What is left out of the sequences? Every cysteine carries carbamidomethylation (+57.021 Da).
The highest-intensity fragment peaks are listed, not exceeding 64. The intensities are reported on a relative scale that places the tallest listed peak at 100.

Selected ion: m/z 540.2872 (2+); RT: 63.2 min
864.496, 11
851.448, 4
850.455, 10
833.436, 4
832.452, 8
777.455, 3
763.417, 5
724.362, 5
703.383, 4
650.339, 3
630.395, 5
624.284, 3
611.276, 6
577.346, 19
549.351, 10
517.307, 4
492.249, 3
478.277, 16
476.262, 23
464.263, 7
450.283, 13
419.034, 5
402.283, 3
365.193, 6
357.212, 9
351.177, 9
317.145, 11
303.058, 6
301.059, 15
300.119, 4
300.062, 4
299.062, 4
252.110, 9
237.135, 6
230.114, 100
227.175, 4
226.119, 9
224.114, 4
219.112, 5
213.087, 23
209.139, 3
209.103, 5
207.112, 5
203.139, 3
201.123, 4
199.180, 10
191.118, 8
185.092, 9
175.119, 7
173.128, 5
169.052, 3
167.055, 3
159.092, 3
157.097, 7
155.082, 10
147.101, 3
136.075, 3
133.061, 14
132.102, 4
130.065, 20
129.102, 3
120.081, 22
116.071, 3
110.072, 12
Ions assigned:
y1 +N	133.061
y2 +P	230.114
y3 +S	317.145
b2 +IL	227.175
b4 +NH	478.277
b5 +V	577.346
b6 +W	763.417
b7 +S	850.455
y2-NH3	213.087
y3-NH3	300.119
b7-H2O	832.452
b7-NH3	833.436
a2	199.180
a4	450.283
a5	549.351
SP-CO internal	157.097
SP internal	185.092
HV-CO internal	209.139
NH-CO internal	224.114
HV internal	237.135
NH internal	252.110
NHV internal	351.177
LNH internal	365.193
LNHV internal	464.263
Imm-H	110.072
Imm-W	159.092
Likeliest peptide: ILNHVWSPN
Conf.: very strong, 99%
Modifications: none
Theoretical neutral mass: 1078.5560 Da
Precursor mass error: +3.6 ppm
Source protein: Ion transport domain-containing protein (CHLRE_10g434600v5, A0A2K3DA34)
Location: 530-538
Taxon: Chlamydomonas reinhardtii
Specificity: one end was not made by the enzyme
Order not fixed by the main ion series: N3-H4

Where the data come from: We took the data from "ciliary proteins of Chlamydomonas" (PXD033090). The sample was prepared from Chlamydomonas reinhardtii. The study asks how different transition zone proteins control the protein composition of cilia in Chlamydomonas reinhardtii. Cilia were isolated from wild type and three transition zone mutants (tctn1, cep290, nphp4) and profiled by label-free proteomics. Recorded for this sample: strain: 21gr (CC-1690, mt+); genotype: wild type; material: cilia. Proteins were proteolysed with trypsin. Instrument used: Q Exactive HF. Fragmentation used: HCD.